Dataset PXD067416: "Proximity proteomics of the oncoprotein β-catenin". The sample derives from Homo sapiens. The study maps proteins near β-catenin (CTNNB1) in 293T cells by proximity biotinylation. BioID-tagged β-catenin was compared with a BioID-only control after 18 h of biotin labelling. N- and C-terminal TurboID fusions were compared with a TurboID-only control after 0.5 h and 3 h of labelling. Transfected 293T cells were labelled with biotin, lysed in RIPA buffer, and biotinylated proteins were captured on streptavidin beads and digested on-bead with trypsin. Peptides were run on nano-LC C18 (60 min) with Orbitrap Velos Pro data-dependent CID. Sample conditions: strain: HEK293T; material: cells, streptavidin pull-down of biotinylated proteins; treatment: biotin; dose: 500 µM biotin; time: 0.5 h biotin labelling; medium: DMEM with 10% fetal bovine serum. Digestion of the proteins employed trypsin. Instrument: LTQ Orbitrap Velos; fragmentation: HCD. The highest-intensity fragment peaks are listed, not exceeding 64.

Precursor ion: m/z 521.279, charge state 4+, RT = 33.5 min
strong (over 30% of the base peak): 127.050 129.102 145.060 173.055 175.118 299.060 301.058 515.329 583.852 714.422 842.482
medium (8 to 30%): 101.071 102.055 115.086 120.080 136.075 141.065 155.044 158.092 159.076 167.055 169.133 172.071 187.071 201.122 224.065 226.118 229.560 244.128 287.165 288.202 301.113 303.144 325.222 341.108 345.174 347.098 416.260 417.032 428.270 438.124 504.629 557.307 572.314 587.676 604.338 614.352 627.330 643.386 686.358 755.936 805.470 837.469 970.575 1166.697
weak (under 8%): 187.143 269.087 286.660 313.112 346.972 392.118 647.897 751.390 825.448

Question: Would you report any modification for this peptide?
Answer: The answer is no.

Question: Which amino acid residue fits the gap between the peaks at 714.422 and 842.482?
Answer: Peak-to-peak difference 128.060; matches glutamine (Q), residue mass 128.059.

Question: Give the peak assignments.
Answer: 175.118 y1 +R | 288.202 y2 +I | 416.260 y3 +Q | 515.329 y4 +V | 643.386 y5 +Q | 714.422 y6 +A | 842.482 y7 +Q | 970.575 y8 +K | 1166.697 y10 +PV | 583.852 y10^2 | 647.897 y11^2 +K | 755.936 y13^2 +TD | 805.470 y14^2 +V | 173.055 b2 +DG | 158.092 y1-NH3 | 825.448 y7-NH3 | 155.044 b2-H2O | 269.087 b3-H2O | 145.060 a2 | 301.113 int. NGE | 325.222 int. KPV | 345.174 int. TDK | 101.071 immonium Q | 102.055 immonium E

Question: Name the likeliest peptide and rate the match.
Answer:
* DGNGEVTDKPVKQAQVQIR (prob. 99%)

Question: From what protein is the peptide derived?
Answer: Desmoglein-2 (DSG2, Q14126), residues 243 to 261.

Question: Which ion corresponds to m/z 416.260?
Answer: What appears at m/z 416.260 is y3, namely the last 3 residues (QIR), charge 1+.

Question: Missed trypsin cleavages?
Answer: Missed cleavage count: 1; located after K12.

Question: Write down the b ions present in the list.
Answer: b2.